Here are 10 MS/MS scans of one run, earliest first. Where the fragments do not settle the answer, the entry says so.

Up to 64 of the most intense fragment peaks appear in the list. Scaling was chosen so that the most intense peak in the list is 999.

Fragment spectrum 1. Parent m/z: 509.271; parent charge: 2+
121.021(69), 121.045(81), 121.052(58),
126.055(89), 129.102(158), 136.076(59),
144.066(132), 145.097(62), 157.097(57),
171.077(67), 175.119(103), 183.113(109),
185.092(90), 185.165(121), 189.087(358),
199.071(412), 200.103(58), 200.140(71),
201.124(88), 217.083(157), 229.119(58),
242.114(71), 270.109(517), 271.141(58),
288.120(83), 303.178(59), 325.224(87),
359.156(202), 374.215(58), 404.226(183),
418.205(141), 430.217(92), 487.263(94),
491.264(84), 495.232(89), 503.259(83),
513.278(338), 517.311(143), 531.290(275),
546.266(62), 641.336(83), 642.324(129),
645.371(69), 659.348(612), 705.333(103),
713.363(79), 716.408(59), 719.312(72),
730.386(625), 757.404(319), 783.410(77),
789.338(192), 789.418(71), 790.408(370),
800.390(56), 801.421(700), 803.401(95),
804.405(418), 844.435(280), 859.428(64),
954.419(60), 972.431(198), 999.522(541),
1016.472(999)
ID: QVSSLEAQR
Confidence in the match: 75%
Other possibilities: TEKQVEQR (confidence 5%)
Another sequence also explains some of the peaks.
Ions assigned, assuming the first: y7 790.408, y1 175.119, y4 503.259, a2 200.140, y2 303.178, y3 374.215

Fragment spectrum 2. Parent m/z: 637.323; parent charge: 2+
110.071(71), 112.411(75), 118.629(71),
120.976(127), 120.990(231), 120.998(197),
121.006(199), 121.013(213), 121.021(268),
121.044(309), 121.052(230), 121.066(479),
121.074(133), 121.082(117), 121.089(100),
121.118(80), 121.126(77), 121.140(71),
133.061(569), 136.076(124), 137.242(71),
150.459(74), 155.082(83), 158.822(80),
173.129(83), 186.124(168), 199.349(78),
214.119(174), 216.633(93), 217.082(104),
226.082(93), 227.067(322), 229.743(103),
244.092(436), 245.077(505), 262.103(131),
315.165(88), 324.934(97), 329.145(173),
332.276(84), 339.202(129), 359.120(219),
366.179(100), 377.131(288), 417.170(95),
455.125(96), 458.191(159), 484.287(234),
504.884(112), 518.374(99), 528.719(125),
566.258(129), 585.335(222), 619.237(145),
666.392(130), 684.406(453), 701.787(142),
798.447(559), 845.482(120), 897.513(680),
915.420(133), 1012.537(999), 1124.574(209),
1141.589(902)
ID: KNLQTVNVDEN
Confidence in the match: 98%
Calculated mass: 1272.6310 Da; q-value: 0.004; Source protein: Large ribosomal subunit protein eL31 (RPL31, P62899); Protein positions: 115-125; Organism: Homo sapiens
Ions assigned: b9 1012.537, b10 1141.589, b8 897.513, y1 133.061, b7 798.447, y2-NH3 245.077, b6 684.406, y2-H2O 244.092, y3 377.131, b4 484.287, b5 585.335, y3-H2O 359.120, internal VN 214.119, internal NVD 329.145, internal VN-CO 186.124, y4-H2O 458.191, y2 262.103, b6-H2O 666.392, b3-NH3 339.202, internal TVN 315.165

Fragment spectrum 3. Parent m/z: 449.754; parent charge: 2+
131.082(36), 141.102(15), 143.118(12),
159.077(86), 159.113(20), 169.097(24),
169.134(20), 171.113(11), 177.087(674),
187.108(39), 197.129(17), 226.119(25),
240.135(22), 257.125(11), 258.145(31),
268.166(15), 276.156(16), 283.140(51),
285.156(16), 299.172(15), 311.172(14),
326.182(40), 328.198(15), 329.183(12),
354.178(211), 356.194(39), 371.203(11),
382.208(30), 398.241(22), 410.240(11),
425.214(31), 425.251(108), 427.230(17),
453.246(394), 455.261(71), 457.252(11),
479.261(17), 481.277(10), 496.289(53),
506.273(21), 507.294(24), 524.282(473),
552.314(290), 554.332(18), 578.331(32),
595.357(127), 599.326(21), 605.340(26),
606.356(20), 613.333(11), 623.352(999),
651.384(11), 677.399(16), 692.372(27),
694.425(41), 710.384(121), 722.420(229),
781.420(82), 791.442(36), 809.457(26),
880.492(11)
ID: VPAGGAVAVSA
Confidence in the match: 98%
Calculated mass: 897.4920 Da; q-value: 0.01; Source protein: Large ribosomal subunit protein P2 (RPLP2, P05387); Protein positions: 65-75; Organism: Homo sapiens
Ions assigned: b8 623.352, y2 177.087, b6 453.246, b7 552.314, b9 722.420, internal PAGGA 354.178, a8 595.357, a6 425.251, y2-H2O 159.077, y10-H2O 781.420, internal PAGG 283.140, a9 694.425, internal VS 187.108, b10-H2O 791.442, y3-H2O 258.145, b5 382.208, b10 809.457, b8-H2O 605.340, internal PAG 226.119, internal PA 169.097, a2 169.134, internal VS-CO 159.113, b2 197.129, internal GGAV 285.156, y3 276.156, internal PA-CO 141.102, internal GAVA 299.172, b3 268.166, y4-H2O 329.183, internal AV-CO 143.118, y8-H2O 613.333, internal AGGA 257.125, internal AV 171.113

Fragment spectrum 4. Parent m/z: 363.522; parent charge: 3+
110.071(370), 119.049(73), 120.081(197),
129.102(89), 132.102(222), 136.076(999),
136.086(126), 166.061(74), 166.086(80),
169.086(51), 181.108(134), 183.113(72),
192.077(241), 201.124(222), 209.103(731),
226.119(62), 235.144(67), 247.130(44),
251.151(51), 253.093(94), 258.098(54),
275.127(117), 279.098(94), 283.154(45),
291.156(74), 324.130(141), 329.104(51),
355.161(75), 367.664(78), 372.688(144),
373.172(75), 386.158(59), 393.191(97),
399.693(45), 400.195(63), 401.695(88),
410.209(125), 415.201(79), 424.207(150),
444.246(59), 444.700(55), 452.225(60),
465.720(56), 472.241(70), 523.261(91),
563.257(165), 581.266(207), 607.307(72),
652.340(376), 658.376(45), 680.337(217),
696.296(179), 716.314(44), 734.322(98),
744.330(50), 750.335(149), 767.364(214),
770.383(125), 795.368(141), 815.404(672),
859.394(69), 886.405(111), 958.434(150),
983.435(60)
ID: unassigned

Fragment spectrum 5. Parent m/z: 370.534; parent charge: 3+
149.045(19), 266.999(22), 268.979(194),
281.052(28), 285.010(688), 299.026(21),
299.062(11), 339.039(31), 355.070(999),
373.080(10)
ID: AHERQAWVI
Confidence in the match: 60%
Ions assigned: nothing assigned

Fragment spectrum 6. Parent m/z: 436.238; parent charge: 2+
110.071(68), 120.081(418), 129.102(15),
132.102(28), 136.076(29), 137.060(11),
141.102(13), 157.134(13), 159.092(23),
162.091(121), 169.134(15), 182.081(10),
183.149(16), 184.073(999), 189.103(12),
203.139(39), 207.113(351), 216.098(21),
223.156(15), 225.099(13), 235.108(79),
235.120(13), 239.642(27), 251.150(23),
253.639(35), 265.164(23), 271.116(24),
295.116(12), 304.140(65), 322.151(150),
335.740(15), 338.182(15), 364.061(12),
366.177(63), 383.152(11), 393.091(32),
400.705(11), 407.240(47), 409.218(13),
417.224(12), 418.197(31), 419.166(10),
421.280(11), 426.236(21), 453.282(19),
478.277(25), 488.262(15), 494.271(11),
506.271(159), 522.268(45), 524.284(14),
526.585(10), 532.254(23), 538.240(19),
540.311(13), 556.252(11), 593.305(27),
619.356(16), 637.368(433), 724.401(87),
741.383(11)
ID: FSPSHIAL
Confidence in the match: 99%
Calculated mass: 870.4600 Da; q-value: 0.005; Source protein: Asporin (ASPN, Q9BXN1); Protein positions: 19-26; Organism: Homo sapiens
Ions assigned: y6 637.368, imm F 120.081, a2 207.113, internal PSHIA 506.271, internal PSH 322.151, y7 724.401, b2 235.108, imm H 110.071, internal PSH-H2O 304.140, y2 203.139, y1 132.102, internal HI 251.150, b5-H2O 538.240, y4 453.282, y6-H2O 619.356, internal HI-CO 223.156, internal SHI 338.182, internal SH 225.099, internal SHIA 409.218, y5 540.311, b5 556.252

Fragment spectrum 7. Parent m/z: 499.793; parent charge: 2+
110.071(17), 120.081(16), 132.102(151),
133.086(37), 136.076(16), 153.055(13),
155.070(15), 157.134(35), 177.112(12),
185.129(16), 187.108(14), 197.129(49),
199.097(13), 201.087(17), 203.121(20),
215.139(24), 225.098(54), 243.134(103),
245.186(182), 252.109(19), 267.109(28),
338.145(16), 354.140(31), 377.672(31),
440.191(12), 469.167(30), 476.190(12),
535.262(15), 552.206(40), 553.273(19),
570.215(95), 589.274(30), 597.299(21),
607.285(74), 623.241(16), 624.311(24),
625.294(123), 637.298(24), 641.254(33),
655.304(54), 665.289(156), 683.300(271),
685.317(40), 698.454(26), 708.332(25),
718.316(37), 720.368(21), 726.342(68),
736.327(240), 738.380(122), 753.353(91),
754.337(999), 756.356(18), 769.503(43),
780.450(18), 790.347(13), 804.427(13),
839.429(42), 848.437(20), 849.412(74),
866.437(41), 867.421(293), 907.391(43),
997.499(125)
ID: none found

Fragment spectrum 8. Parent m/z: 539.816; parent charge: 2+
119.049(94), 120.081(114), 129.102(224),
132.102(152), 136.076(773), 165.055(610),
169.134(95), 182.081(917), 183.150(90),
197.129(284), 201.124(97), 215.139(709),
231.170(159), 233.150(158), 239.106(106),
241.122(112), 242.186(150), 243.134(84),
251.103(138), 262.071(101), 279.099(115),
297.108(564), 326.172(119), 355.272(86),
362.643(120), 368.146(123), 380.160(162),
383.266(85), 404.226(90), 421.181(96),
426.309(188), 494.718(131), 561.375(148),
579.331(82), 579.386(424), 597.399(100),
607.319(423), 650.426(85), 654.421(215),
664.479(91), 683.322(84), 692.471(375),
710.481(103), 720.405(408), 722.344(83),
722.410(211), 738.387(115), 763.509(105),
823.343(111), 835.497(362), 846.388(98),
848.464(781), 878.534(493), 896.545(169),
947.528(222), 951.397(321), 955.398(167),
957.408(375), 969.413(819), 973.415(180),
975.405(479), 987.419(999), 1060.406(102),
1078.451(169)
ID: LKNKLGKDY
Confidence in the match: 85%
Calculated mass: 1077.6182 Da
Ions assigned: y1 182.081, imm Y 136.076, y2 297.108, y8-H2O 947.528, b2 242.186, y2-H2O 279.099
Further peaks fit a co-eluting peptide: EIIKLIADY, charge 2, m/z 539.31; its peaks: b2 243.134, y3 368.146, b5 597.399, b6 710.481, y6 722.410, y7 835.497, b8 896.545

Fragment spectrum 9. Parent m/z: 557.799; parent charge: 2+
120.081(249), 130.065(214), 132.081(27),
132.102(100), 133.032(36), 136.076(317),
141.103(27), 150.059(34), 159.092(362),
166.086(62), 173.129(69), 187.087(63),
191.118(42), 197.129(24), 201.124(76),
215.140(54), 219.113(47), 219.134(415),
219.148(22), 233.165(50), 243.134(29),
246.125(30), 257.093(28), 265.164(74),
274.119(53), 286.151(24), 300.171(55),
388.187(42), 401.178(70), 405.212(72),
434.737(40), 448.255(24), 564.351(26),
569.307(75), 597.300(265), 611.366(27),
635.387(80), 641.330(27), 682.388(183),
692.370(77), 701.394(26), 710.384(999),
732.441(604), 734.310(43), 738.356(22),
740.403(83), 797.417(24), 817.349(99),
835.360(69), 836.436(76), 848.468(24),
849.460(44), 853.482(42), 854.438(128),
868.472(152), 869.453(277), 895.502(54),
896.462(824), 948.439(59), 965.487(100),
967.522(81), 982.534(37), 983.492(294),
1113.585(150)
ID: ERDPVLWSL
Confidence in the match: 90%
Calculated mass: 1113.5819 Da; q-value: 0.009; Source protein: E3 ubiquitin-protein ligase RNF213 (RNF213, Q63HN8); Protein positions: 2677-2685; Organism: Homo sapiens
Ions assigned: b6 710.384, b7 896.462, y2 219.134, imm W 159.092, b8 983.492, b5 597.300, a6 682.388, a7 868.472, b8-H2O 965.487, y1 132.102, b6-H2O 692.370, y2-H2O 201.124, a5 569.307, y3 405.212, b3 401.178, internal LW 300.171, internal WS 274.119, internal WS-CO 246.125, internal PV 197.129, b2 286.151

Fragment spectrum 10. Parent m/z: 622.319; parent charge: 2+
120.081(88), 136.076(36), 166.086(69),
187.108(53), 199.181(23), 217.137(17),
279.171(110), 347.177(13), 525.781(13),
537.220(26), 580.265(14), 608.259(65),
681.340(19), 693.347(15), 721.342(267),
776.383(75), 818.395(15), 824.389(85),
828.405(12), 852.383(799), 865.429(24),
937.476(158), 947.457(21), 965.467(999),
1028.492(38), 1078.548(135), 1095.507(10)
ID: FHDHALMIIF
Confidence in the match: 99%
Calculated mass: 1242.6219 Da; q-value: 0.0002; Source protein: Cytochrome c oxidase subunit 2 (MT-CO2, P00403); Protein positions: 23-32; Organism: Homo sapiens
Ions assigned: b8 965.467, b7 852.383, b6 721.342, a8 937.476, b9 1078.548, y2 279.171, imm F 120.081, a7 824.389, y1 166.086, b5 608.259, b4 537.220, b8-H2O 947.457, a6 693.347, a5 580.265

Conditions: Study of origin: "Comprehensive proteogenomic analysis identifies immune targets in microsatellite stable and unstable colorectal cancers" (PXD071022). Sample: Homo sapiens. Conditions of this sample: material: primary tumor tissue (colon); clinical group: colorectal adenocarcinoma; extract: HLA class I peptides (W6/32 immunoprecipitation). These are peptides measured without any protease digest. The mass spectrometer was Orbitrap Ascend.